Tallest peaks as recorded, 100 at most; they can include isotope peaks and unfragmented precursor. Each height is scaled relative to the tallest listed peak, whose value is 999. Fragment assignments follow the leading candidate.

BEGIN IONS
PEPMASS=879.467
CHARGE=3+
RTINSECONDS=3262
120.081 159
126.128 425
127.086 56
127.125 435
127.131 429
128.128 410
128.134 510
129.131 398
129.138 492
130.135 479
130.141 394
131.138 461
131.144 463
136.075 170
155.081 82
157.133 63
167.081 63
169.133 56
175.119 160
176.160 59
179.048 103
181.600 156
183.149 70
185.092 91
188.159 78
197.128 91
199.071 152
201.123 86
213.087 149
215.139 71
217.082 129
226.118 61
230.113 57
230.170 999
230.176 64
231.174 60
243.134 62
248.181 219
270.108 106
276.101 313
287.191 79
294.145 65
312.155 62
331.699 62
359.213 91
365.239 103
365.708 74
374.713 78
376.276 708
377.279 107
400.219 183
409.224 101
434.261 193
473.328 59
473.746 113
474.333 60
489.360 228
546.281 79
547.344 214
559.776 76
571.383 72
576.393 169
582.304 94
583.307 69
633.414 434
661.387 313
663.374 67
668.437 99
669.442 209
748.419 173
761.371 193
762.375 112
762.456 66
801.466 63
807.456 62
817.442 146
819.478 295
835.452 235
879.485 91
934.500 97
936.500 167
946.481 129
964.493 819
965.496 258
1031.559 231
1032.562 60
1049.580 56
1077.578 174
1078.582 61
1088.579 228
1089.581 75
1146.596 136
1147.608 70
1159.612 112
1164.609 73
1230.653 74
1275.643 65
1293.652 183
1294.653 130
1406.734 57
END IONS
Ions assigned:
120.081: imm F
126.128: reporter ion
127.086: GP-CO internal
127.125: reporter ion
127.131: reporter ion
128.128: reporter ion
128.134: reporter ion
129.131: reporter ion
129.138: reporter ion
130.135: reporter ion
130.141: reporter ion
131.138: reporter ion
131.144: reporter ion
155.081: GP internal
185.092: PD-CO internal
199.071: SE-H2O internal
201.123: LS internal
213.087: PD internal
215.139: EL-CO internal
217.082: SE internal
226.118: AGP internal
230.170: tag ion
231.174: tag ion iso1
243.134: EL internal
270.108: GPD internal
287.191: b1+
376.276: y1+
377.279: y1+ iso1
434.261: b2+
489.360: y2+
547.344: b3+
576.393: y3+
633.414: y4+
661.387: b4+
748.419: b5+
762.456: y5+
801.466: y6-H2O+
807.456: a6+
817.442: b6-H2O+
819.478: y6+
835.452: b6+
934.500: y7+
936.500: a7+
946.481: b7-H2O+
964.493: b7+
965.496: b7+ iso1
1031.559: y8+
1032.562: y8+ iso1
1049.580: a8+
1077.578: b8+
1078.582: b8+ iso1
1088.579: y9+
1089.581: y9+ iso1
1146.596: b9-H2O+
1147.608: b9-H2O+ iso1
1159.612: y10+
1164.609: b9+
1230.653: y11+
1275.643: b10-H2O+
1293.652: b10+
1294.653: b10+ iso1
1406.734: b11+
ID: [+229.1629]-GFLNSSELSELAAGPDGEGSLK[+229.1629]
Confidence: very strong, 99%
Lower-ranked matches: none
Calculated mass: 2635.3747 Da
Intensity explained: 78%
Bond coverage: 21 of 21
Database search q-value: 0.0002
From protein: Elongation factor Ts, mitochondrial (Tsfm, Q9QYU2)
Species: Rattus norvegicus
Measured neutral mass: 2635.379 Da

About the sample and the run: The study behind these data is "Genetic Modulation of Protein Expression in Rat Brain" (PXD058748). Source organism: Rattus norvegicus. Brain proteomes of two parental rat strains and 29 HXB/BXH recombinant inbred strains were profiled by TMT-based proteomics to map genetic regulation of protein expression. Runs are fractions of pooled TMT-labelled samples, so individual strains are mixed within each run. Experimental condition: material: whole brain. The proteins had been digested by trypsin. MS instrument: Orbitrap Fusion | fragmentation: HCD.